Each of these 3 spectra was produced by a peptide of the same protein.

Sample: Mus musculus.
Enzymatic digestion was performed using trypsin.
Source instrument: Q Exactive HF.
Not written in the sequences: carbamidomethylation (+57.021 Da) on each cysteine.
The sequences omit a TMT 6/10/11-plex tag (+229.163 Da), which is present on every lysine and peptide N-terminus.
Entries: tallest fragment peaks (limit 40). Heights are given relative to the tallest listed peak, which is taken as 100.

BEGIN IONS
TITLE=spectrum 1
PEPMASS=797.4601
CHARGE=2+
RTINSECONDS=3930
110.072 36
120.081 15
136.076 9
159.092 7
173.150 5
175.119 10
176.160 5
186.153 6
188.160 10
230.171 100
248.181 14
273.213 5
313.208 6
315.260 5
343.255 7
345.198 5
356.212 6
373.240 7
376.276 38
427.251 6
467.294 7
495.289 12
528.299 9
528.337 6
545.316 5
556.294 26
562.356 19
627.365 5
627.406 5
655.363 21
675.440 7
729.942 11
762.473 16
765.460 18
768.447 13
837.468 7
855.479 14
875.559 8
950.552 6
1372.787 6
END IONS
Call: M(+15.99)NEVISLWK
Estimated confidence: high, 99%
Interpreted peaks: imm W 159.092, intact tag 230.171, y(1) 376.276, b(2)-CH4SO 427.251, b(3)-CH4SO 556.294, y(2) 562.356, b(4)-CH4SO 655.363, y(3) 675.440, y(4) 762.473, p-CH4SO²⁺ 765.460, b(5)-CH4SO 768.447, b(6)-CH4SO 855.479, y(5) 875.559

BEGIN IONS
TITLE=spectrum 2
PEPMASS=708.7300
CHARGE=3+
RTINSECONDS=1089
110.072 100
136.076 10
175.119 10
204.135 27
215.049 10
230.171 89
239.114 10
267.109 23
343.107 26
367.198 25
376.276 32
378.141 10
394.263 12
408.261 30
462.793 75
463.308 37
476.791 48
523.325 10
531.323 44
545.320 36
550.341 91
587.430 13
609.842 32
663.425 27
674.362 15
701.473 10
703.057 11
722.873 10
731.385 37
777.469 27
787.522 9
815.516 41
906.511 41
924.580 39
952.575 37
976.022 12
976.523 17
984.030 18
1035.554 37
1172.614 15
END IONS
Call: KNNHHEENISSK
Estimated confidence: high, 99%
Interpreted peaks: imm H 110.072, intact tag 230.171, int. HE-CO 239.114, int. HE 267.109, y(1) 376.276, b(3)²⁺ 408.261, y(2) 463.308, b(4)²⁺ 476.791, b(5)²⁺ 545.320, y(3) 550.341, b(1) 587.430, b(6)²⁺ 609.842, y(4) 663.425, b(7)²⁺ 674.362, b(2) 701.473, p-NH3³⁺ 703.057, b(8)-NH3²⁺ 722.873, b(8)²⁺ 731.385, y(5) 777.469, a(3) 787.522, b(3) 815.516, y(6) 906.511, a(4) 924.580, b(4) 952.575, y(7) 1035.554, y(8) 1172.614

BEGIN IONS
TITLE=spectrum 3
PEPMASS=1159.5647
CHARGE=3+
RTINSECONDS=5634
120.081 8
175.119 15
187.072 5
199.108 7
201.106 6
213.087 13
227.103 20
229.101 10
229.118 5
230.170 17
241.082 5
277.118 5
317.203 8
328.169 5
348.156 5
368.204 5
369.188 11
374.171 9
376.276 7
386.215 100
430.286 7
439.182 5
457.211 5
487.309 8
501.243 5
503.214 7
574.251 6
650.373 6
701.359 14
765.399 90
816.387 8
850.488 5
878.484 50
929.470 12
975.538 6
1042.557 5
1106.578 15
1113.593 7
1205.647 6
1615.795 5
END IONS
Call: SLGYDLPMVEEGEPDPEFEAILDTVDPNR
Estimated confidence: high, 99%
Interpreted peaks: imm F 120.081, y(1) 175.119, int. EG 187.072, int. EP-CO 199.108, int. PM-CO 201.106, int. PD 213.087, int. EP 227.103, int. PM 229.101, int. DL 229.118, intact tag 230.170, int. EF 277.118, b(1) 317.203, int. PMV 328.169, int. FEA 348.156, y(3)-H2O 368.204, y(3)-NH3 369.188, int. PEF 374.171, y(3) 386.215, b(2) 430.286, int. EPDP 439.182, int. DLPM 457.211, b(3) 487.309, y(4) 501.243, int. PEFE 503.214, int. PEFEA 574.251, b(4) 650.373, y(6) 701.359, b(5) 765.399, y(7) 816.387, a(6) 850.488, b(6) 878.484, y(8) 929.470, b(7) 975.538, y(9) 1042.557, b(8) 1106.578, y(10) 1113.593, b(9) 1205.647, y(14) 1615.795

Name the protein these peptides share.
Spectrin alpha chain, non-erythrocytic 1 (Sptan1, P16546).